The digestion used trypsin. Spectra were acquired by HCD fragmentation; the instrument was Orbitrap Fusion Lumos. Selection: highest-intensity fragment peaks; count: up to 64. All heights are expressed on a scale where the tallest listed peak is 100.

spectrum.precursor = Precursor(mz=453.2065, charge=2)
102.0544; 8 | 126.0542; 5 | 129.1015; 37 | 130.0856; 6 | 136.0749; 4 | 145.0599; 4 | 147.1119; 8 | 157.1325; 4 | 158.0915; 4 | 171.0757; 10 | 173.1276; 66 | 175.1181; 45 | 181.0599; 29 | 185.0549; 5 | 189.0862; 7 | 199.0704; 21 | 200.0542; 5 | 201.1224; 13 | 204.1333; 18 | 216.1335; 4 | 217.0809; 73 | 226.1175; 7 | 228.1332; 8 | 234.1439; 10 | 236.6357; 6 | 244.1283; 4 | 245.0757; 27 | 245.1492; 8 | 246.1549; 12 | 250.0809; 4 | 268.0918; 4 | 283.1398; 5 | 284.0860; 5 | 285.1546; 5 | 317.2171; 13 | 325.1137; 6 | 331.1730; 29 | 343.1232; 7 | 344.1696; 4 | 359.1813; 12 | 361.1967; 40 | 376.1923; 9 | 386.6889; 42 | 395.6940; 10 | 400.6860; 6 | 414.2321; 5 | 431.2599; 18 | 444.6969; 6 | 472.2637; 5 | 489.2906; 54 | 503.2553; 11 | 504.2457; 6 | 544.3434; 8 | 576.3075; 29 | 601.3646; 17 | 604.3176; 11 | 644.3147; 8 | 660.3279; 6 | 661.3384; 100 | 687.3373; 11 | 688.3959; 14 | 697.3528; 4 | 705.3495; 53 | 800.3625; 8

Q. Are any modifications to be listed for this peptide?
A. No, none.

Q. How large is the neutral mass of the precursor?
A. 904.398 Da; that is (m/z − 1.00728) times 2.

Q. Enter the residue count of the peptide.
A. 7 residues.

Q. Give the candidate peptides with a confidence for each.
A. DEGDKWR
How sure: 0.99

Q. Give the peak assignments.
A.
102.0544	Imm-E
158.0915	y(1)-17
175.1181	y(1)
216.1335	int(DK-28)
217.0809	a(2)
244.1283	int(DK)
245.0757	b(2)
284.0860	b(3)-18
331.1730	y(5)^2
344.1696	y(2)-17
361.1967	y(2)
386.6889	y(6)-18^2
395.6940	y(6)^2
444.6969	p-17^2
472.2637	y(3)-17
489.2906	y(3)
604.3176	y(4)
644.3147	y(5)-17
661.3384	y(5)

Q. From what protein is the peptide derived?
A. Glutathione S-transferase class-mu 26 kDa isozyme (P08515, Schistosoma japonicum), residues 36 to 42.

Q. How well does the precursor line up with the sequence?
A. Calculation gives m/z 453.2092, hence an error of -6.0 ppm.

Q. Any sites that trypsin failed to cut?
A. Total missed: 1 (after K5).